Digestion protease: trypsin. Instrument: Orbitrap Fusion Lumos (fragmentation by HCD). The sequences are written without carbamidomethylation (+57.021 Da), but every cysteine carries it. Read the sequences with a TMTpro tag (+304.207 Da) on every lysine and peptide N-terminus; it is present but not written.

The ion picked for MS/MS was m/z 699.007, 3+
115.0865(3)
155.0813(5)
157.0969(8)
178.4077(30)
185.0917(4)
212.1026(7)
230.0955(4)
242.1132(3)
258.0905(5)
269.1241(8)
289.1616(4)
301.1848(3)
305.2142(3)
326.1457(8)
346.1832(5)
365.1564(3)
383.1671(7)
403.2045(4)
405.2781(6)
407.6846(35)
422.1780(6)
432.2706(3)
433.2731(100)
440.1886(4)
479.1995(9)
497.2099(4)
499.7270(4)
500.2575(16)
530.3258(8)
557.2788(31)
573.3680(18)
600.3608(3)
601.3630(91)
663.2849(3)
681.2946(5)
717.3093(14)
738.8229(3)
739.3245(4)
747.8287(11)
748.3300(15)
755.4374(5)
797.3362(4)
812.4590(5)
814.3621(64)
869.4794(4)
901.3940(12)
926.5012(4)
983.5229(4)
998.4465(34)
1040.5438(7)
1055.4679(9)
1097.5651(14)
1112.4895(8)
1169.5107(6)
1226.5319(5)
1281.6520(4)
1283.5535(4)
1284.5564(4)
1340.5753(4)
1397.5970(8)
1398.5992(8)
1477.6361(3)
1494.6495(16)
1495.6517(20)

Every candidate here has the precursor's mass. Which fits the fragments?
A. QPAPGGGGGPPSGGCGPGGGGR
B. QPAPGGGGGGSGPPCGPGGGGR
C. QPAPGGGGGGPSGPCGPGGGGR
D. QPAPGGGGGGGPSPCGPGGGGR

D, that is, QPAPGGGGGGGPSPCGPGGGGR. Counting the matched b and y ions gives 22 for A, 27 for B, 27 for C and 31 for D.

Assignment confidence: 0.99
What each peak is: 155.0813 [int(PG)], 157.0969 [int(PS-CO)], 185.0917 [int(PS)], 212.1026 [int(PGG)], 230.0955 [int(PC-CO)], 242.1132 [int(GPS)], 258.0905 [int(PC)], 269.1241 [int(PGGG)], 289.1616 [y3], 305.2142 [tag ion], 326.1457 [int(PGGGG)], 346.1832 [y4], 383.1671 [int(PGGGGG)], 403.2045 [y5], 405.2781 [a1], 407.6846 [y9++], 433.2731 [b1], 499.7270 [y11++], 500.2575 [y6], 530.3258 [b2], 557.2788 [y7], 573.3680 [a3], 601.3630 [b3], 717.3093 [y8], 738.8229 [y19-H2O++], 739.3245 [y19-H2O++ isotope], 747.8287 [y19++], 748.3300 [y19++ isotope], 755.4374 [b5], 797.3362 [y9-NH3], 812.4590 [b6], 814.3621 [y9], 869.4794 [b7], 901.3940 [y10], 926.5012 [b8], 983.5229 [b9], 998.4465 [y11], 1040.5438 [b10], 1055.4679 [y12], 1097.5651 [b11], 1112.4895 [y13], 1169.5107 [y14], 1226.5319 [y15], 1281.6520 [b13], 1283.5535 [y16], 1284.5564 [y16 isotope], 1340.5753 [y17], 1397.5970 [y18], 1398.5992 [y18 isotope], 1477.6361 [y19-NH3], 1494.6495 [y19], 1495.6517 [y19 isotope]